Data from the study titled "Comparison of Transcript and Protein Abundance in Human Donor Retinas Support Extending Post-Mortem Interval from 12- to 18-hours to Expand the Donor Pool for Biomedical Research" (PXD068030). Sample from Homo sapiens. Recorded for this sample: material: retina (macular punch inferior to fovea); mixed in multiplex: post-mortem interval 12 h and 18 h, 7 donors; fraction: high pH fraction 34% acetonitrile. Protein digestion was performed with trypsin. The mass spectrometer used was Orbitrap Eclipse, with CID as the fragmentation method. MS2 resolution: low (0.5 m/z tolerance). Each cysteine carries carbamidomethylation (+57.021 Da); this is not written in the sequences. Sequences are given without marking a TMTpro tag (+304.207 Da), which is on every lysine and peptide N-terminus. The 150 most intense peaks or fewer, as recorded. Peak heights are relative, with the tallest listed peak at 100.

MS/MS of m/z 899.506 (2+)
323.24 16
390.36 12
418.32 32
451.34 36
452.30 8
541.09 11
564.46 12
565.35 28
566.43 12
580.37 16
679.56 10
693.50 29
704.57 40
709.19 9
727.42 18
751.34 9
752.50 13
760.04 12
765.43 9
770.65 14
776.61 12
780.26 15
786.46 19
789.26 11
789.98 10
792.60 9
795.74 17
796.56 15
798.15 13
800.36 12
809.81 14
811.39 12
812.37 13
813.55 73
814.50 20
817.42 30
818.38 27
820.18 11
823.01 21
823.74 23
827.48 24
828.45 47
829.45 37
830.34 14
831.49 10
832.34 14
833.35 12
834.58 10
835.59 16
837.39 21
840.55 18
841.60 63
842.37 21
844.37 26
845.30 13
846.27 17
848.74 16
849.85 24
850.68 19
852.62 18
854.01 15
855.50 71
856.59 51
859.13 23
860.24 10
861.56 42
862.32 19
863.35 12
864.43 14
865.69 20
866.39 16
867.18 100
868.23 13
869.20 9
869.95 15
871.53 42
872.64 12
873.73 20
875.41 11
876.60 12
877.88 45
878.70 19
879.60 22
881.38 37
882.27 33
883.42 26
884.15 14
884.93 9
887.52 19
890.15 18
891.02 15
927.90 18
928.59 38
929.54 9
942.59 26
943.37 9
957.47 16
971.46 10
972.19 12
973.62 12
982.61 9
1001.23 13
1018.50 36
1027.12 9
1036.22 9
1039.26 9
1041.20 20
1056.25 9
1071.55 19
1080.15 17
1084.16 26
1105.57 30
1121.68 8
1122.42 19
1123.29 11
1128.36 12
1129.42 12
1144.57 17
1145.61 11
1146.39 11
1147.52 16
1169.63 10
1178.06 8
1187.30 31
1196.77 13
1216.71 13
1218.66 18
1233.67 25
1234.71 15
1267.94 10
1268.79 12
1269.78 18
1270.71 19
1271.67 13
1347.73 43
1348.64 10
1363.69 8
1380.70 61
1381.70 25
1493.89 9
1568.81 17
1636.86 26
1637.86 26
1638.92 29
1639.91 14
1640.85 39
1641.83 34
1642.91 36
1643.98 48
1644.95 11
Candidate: IFQYTNFEK, probability 0.99
Modified residues: only the fixed ones; Monoisotopic mass: 1796.9958 Da; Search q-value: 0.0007; Order not shown by the fragments: none
What each peak is:
mz,ion
841.60,y4
1380.70,y8
1347.73,b8
451.34,y1
418.32,b1
1105.57,y6
693.50,b3
565.35,b2
942.59,y5
1381.70,y8 isotope
1233.67,y7
1071.55,b6
1218.66,b7
727.42,y3
957.47,b5
580.37,y2
1234.71,y7 isotope
566.43,b2 isotope
390.36,a1
1348.64,b8 isotope
452.30,y1 isotope
1363.69,y8-NH3